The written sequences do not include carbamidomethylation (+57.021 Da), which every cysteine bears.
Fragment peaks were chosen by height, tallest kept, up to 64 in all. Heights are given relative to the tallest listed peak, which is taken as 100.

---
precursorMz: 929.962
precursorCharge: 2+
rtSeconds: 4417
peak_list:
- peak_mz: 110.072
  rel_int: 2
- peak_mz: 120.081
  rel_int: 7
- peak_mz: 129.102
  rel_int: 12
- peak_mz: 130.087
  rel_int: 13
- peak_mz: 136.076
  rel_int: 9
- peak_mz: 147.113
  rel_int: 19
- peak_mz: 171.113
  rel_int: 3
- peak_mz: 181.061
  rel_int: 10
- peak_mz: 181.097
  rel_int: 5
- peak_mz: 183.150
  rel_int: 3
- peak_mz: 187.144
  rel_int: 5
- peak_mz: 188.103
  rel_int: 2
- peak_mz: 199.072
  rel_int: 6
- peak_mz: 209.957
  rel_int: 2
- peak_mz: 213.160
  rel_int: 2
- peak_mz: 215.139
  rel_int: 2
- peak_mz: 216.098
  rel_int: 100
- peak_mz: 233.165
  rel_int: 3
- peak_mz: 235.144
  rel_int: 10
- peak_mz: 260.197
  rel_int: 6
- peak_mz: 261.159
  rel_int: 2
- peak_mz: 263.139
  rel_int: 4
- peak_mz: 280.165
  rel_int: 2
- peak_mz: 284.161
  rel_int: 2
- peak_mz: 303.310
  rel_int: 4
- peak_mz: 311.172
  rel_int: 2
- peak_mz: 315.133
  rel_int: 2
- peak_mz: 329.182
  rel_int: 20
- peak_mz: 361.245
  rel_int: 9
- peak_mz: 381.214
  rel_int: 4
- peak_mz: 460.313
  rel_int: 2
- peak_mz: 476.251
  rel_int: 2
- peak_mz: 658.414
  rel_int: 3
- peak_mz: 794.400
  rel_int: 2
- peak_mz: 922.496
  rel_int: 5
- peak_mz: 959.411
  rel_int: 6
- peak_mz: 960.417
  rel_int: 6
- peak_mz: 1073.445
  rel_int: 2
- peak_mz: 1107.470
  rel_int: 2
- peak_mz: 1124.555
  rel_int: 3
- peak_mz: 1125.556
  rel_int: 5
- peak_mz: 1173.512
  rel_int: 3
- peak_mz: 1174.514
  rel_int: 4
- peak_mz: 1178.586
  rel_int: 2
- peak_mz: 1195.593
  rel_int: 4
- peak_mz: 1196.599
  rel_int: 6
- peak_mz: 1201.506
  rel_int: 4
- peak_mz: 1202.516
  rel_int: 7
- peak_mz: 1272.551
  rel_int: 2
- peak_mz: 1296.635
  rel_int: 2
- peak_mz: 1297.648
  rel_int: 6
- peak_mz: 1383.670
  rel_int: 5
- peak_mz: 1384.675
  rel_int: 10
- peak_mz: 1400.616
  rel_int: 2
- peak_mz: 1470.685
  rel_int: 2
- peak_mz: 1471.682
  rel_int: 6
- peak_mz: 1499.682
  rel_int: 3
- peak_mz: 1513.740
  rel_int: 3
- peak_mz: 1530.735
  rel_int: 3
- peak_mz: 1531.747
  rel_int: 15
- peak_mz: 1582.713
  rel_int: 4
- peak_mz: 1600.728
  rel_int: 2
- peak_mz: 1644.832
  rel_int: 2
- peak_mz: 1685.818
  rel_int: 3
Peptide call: SQIFSTASDNQPTVTIK and a sodium ion in place of a proton (+21.982 Da), position not fixed by the fragments
Chance of being right: 90%
Observed mass: 1857.909 Da
Annotated peaks: 147.113 -> y1 | 260.197 -> y2 | 361.245 -> y3 | 460.313 -> y4 | 658.414 -> y6 | 1124.555 -> y10 | 1195.593 -> y11 | 1296.635 -> y12 | 1383.670 -> y13 | 1530.735 -> y14 | 216.098 -> b2 | 329.182 -> b3 | 476.251 -> b4 | 959.411 -> b9 | 1073.445 -> b10 | 1201.506 -> b11 | 129.102 -> y1-H2O | 130.087 -> y1-NH3 | 199.072 -> b2-NH3 | 311.172 -> b3-H2O | 1582.713 -> b15-NH3 | 188.103 -> a2 | 1173.512 -> a11 | 187.144 -> int. TI-CO | 215.139 -> int. TI | 233.165 -> int. IF-CO | 261.159 -> int. IF | 120.081 -> imm. F | 960.417 -> b9 isotope

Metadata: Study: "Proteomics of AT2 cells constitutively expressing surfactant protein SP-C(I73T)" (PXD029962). Material from Mus musculus was analysed. Sample details: strain: C57BL/6J; material: isolated lung alveolar type 2 cells; genotype: Sftpc I73T knock-in (I73T/CreERT). Cleaved with trypsin. Spectra were recorded on Q Exactive HF using HCD fragmentation.